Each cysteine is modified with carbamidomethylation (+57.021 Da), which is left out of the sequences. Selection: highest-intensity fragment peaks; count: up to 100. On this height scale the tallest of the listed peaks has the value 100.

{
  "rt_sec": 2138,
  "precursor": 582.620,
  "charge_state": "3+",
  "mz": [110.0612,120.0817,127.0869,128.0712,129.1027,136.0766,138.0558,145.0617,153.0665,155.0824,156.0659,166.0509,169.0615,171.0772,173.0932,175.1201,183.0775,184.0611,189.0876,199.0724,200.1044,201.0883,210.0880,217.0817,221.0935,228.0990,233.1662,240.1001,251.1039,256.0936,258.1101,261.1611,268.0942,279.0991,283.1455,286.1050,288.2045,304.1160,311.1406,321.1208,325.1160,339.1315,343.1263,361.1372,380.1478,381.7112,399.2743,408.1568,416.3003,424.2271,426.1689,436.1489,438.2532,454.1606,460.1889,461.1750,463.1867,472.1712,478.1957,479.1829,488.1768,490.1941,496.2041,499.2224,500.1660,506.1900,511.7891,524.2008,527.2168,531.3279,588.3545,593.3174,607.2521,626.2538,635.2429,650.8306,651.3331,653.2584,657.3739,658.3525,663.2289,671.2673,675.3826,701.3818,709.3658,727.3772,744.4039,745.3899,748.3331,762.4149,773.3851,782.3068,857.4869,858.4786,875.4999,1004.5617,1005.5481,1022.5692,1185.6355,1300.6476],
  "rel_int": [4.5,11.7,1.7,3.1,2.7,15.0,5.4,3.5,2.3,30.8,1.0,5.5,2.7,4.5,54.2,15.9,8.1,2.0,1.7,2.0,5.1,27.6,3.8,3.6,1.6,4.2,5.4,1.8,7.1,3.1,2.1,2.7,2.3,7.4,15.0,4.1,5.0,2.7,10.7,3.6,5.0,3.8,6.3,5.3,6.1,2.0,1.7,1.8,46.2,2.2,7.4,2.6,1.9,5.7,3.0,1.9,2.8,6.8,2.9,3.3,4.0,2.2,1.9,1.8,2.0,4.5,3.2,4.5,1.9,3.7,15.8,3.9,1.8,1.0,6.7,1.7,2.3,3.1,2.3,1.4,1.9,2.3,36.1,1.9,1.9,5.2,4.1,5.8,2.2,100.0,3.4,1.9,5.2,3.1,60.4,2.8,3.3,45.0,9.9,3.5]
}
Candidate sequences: {"AQ(deam)GSTDYFLSSGDKIR": "very strong"}
Calculated monoisotopic mass: 1744.8268 Da
Explained intensity: 77%
Neutral mass: 1744.838 Da
Fragment matches:
| m/z | ion |
|---|---|
| 762.4149 | y7+ |
| 875.4999 | y8+ |
| 173.0932 | a2+ |
| 416.3003 | y3+ |
| 1022.5692 | y9+ |
| 675.3826 | y6+ |
| 201.0883 | b2+ |
| 175.1201 | y1+ |
| 588.3545 | y5+ |
| 136.0766 | immonium Y |
| 283.1455 | internal YF-CO |
| 120.0817 | immonium F |
| 311.1406 | internal YF |
| 1185.6355 | y10+ |
| 183.0775 | b2-H2O+ |
| 426.1689 | internal DYF |
| 279.0991 | internal DY |
| 251.1039 | internal DY-CO |
| 380.1478 | internal TDY |
| 745.3899 | y7-NH3+ |
| 233.1662 | internal FL-CO |
| 361.1372 | internal GSTD |
| 857.4869 | y8-H2O+ |
| 288.2045 | y2+ |
| 171.0772 | internal ST-H2O |
| 744.4039 | y7-H2O+ |
| 286.1050 | internal STD-H2O |
| 593.3174 | y10++ |
| 531.3279 | y4+ |
| 217.0817 | internal TD |
| 145.0617 | internal GS |
| 773.3851 | y14++ |
| 1005.5481 | y9-NH3+ |
| 511.7891 | y9++ |
| 858.4786 | y8-NH3+ |
| 1004.5617 | y9-H2O+ |
| 261.1611 | internal FL |
| 304.1160 | internal STD |
| 651.3331 | y11++ isotope |
| 657.3739 | y6-H2O+ |
| 424.2271 | internal YFL |
| 258.1101 | b3+ |
| 184.0611 | b2-NH3+ |
| 381.7112 | y7++ |
| 199.0724 | internal TD-H2O |
| 527.2168 | internal TDYF |
| 438.2532 | y8++ |
| 240.1001 | b3-H2O+ |
| 650.8306 | y11++ |
| 399.2743 | y3-NH3+ |
| 189.0876 | internal ST |
| 658.3525 | y6-NH3+ |

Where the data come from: The biological source of the sample is Homo sapiens. The digestion used trypsin. Fragmentation mode: HCD.